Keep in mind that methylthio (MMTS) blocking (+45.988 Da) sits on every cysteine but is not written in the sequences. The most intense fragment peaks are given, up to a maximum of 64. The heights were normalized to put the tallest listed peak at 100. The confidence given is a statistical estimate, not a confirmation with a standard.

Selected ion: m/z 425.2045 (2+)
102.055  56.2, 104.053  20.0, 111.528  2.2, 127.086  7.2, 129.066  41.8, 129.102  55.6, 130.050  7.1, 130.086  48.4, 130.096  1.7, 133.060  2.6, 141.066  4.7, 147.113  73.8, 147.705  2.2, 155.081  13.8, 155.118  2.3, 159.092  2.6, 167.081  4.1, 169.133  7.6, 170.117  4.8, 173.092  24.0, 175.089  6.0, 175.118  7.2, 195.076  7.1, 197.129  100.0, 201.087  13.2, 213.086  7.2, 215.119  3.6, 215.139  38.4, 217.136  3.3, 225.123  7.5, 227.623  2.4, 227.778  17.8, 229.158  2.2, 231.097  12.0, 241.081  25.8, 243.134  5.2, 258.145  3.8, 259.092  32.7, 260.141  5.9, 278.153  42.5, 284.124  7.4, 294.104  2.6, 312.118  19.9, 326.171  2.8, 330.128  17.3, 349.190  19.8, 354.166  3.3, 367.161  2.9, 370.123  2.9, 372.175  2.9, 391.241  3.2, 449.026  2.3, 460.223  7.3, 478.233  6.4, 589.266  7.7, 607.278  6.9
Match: EIEEAMK (near certain)
Modifications: none
Precursor mass error: -0.6 ppm
Share of listed intensity explained: 66%
Labelled peaks: 147.113 (y1+ +K); 278.153 (y2+ +M); 349.190 (y3+ +A); 478.233 (y4+ +E); 607.278 (y5+ +E); 243.134 (b2+ +EI); 372.175 (b3+ +E); 129.102 (y1-H2O+); 130.086 (y1-NH3+); 260.141 (y2-H2O+); 460.223 (y4-H2O+); 589.266 (y5-H2O+); 225.123 (b2-H2O+); 354.166 (b3-H2O+); 102.055 (a1+); 215.139 (a2+); 173.092 (internal-EA-CO); 201.087 (internal-EA); 231.097 (internal-EE-CO); 241.081 (internal-EE-H2O); 259.092 (internal-EE); 312.118 (internal-EEA-H2O); 330.128 (internal-EEA); 104.053 (immonium M)

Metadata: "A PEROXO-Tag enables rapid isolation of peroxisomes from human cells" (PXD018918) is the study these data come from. The sample is from Homo sapiens. The study introduces a peroxisome-targeted 3XHA epitope tag (PEROXO-Tag) and an anti-HA immunoprecipitation workflow for rapid isolation of peroxisomes from HEK293T cells, characterised by proteomics. Experimental condition: strain: HEK293T; material: whole-cell lysate; extract: none (whole-cell digest); pool: Control-PEROXO and HA-PEROXO cells combined, high pH fractionated. Protease for the digest: trypsin. The instrument in this experiment was Q Exactive HF-X.